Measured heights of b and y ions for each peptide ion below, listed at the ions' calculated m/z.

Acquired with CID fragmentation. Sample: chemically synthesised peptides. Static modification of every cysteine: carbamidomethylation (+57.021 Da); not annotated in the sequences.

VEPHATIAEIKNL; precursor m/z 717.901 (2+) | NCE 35
229.118 3 b2
246.145 2 y2
374.240 6 y3
374.703 1 b7++
463.230 1 b4
474.743 2 b9++
487.324 8 y4
531.285 2 b10++
534.267 4 b5
555.319 5 y10++
595.332 22 b11++
603.846 100 y11++
616.366 3 y5
635.315 5 b6
652.354 34 b12++
668.367 2 y12++
687.404 12 y6
748.399 4 b7
800.488 2 y7
819.436 5 b8
901.535 5 y8
948.479 11 b9
972.572 5 y9
1061.563 16 b10
1109.631 1 y10
1189.658 6 b11
1206.684 5 y11

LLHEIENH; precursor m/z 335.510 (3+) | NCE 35
156.077 3 y1
227.175 2 b2
247.142 2 b4++
256.627 1 y4++
270.120 4 y2
303.684 2 b5++
364.234 4 b3
368.205 1 b6++
389.678 25 y6++
399.162 7 y3
425.227 1 b7++
446.220 100 y7++
493.277 2 b4
512.246 2 y4
641.289 3 y5

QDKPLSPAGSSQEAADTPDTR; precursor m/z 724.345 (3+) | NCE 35
235.124 1 b4++
244.093 5 b2
276.167 55 y2
295.151 2 y5++
372.188 5 b3
391.194 4 y3
419.227 2 b8++
423.701 2 y8++
447.738 4 b9++
469.241 2 b4
488.246 83 y4
491.254 5 b10++
534.770 10 b11++
552.252 6 y10++
582.325 10 b5
589.294 87 y5
595.768 6 y11++
598.799 19 b12++
639.284 7 y12++
663.320 63 b13++
667.795 10 y13++
669.357 31 b6
698.839 62 b14++
703.313 14 y14++
704.321 100 y6
734.357 11 b15++
751.840 36 y15++
766.409 2 b7
775.358 92 y7
791.871 64 b16++
795.356 14 y16++
837.446 11 b8
842.395 60 b17++
846.395 93 y8
851.898 4 y17++
890.921 4 b18++
894.468 6 b9
900.424 18 y18++
948.435 79 b19++
964.471 11 y19++
975.438 37 y9
981.500 8 b10
998.958 4 b20++
1021.985 5 y20++
1068.532 8 b11
1103.496 12 y10
1190.528 4 y11
1196.591 4 b12

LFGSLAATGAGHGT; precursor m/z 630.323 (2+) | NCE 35
261.160 14 b2
314.146 4 y3
318.181 11 b3
336.159 5 y8++
371.167 15 y4
371.678 2 y9++
405.213 10 b4
442.204 13 y5
471.736 2 y11++
499.226 49 y6
500.246 32 y12++
518.297 25 b5
542.283 19 b12++
570.793 26 b13++
573.781 8 y13++
589.334 22 b6
600.274 56 y7
660.372 15 b7
671.311 76 y8
742.348 100 y9
761.419 17 b8
818.441 5 b9
855.432 30 y10
889.478 9 b10
942.464 17 y11
946.499 3 b11
999.485 77 y12
1083.558 2 b12
1146.554 3 y13

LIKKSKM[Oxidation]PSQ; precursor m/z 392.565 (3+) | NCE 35
147.076 14 y1
227.175 10 b2
234.108 2 y2
242.186 3 b4++
303.649 2 y5++
331.161 6 y3
347.165 4 y6++
349.750 12 b6++
355.270 3 b3
411.213 5 y7++
423.267 2 b7++
471.794 6 b8++
475.260 100 y8++
478.197 3 y4
483.365 18 b4
515.310 44 b9++
531.802 26 y9++
570.397 2 b5
693.324 3 y6
821.419 3 y7

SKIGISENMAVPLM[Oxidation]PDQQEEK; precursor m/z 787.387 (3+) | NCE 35
358.203 4 b7++
437.201 3 y7++
499.324 2 b5
510.719 3 y8++
516.263 1 b10++
565.797 5 b11++
614.324 3 b12++
615.787 100 y10++
661.315 2 y5
665.321 5 y11++
670.866 3 b13++
700.840 2 y12++
715.398 1 b7
744.383 17 b14++
766.360 5 y13++
776.342 3 y6
873.395 29 y7
887.903 1 y15++
931.419 2 y16++
960.482 1 b9
987.961 1 y17++
1020.430 8 y8
1031.519 3 b10
1043.003 2 b19++
1107.525 1 b20++
1130.587 50 b11
1133.514 1 y9
1230.567 24 y10
1487.760 1 b14

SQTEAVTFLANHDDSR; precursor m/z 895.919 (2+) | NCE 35
262.151 10 y2
377.178 6 y3
446.188 2 b4
464.218 3 y8++
492.205 5 y4
517.225 4 b5
588.276 4 y10++
616.294 5 b6
629.264 18 y5
637.810 3 y11++
673.328 7 y12++
717.341 3 b7
737.850 7 y13++
743.307 42 y6
765.347 1 b14++
788.374 22 y14++
808.863 2 b15++
814.344 59 y7
852.403 4 y15++
864.410 5 b8
927.428 46 y8
977.494 7 b9
1048.531 5 b10
1074.496 47 y9
1162.574 2 b11
1175.544 100 y10
1274.612 25 y11
1299.633 9 b12
1345.650 14 y12
1414.660 8 b13
1474.692 5 y13
1529.687 48 b14
1575.740 7 y14
1616.719 2 b15

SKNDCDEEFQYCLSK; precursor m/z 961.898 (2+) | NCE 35
330.177 5 b3
347.229 11 y3
425.156 3 b7++
445.204 23 b4
489.677 4 b8++
507.260 47 y4
563.211 2 b9++
602.271 3 y9++
605.235 31 b5
627.241 3 b10++
659.785 2 y10++
670.323 73 y5
708.772 5 b11++
720.262 52 b6
739.800 5 y11++
788.788 2 b12++
797.313 9 y12++
798.381 52 y6
845.330 13 b13++
849.304 18 b7
854.335 10 y13++
888.846 9 b14++
918.382 28 y14++
945.450 100 y7
978.347 16 b8
1074.492 44 y8
1125.415 30 b9
1203.535 77 y9
1253.474 31 b10
1318.562 38 y10
1416.537 29 b11
1478.593 39 y11
1576.568 10 b12
1593.620 26 y12
1689.652 18 b13
1707.662 41 y13
1776.684 7 b14

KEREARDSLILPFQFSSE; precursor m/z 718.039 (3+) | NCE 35
235.092 3 y2
322.124 2 y3
443.230 4 b7++
469.193 4 y4
543.289 3 b4
597.251 3 y5
599.831 16 b10++
656.373 100 b11++
704.899 2 b12++
778.433 14 b13++
805.415 1 y14++
841.373 27 y7
842.462 63 b14++
915.997 42 b15++
947.987 1 y16++
954.457 9 y8
959.513 18 b16++
1003.029 10 b17++
1012.508 2 y17++

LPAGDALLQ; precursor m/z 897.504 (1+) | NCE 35
339.203 2 b4
444.282 1 y4
454.230 15 b5
525.267 28 b6
616.330 4 y6
638.351 86 b7
687.367 3 y7
751.435 100 b8
784.420 14 y8

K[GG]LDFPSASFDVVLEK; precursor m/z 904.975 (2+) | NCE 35
276.155 1 y2
356.229 9 b2
389.239 6 y3
425.239 2 y7++
471.256 15 b3
488.308 7 y4
504.274 1 y9++
554.277 1 b9++
587.376 9 y5
596.316 1 y11++
611.791 5 b10++
618.325 44 b4
661.325 1 b11++
669.851 2 y12++
702.403 5 y6
710.859 2 b12++
715.377 4 b5
727.364 2 y13++
802.409 3 b6
831.922 1 b14++
849.472 7 y7
873.446 10 b7
936.504 10 y8
960.479 2 b8
1007.541 4 y9
1094.573 7 y10
1107.547 2 b9
1191.626 100 y11
1222.574 5 b10
1321.642 5 b11
1338.694 26 y12
1420.711 8 b12
1453.721 28 y13
1533.795 4 b13
1566.805 2 y14
1662.837 2 b14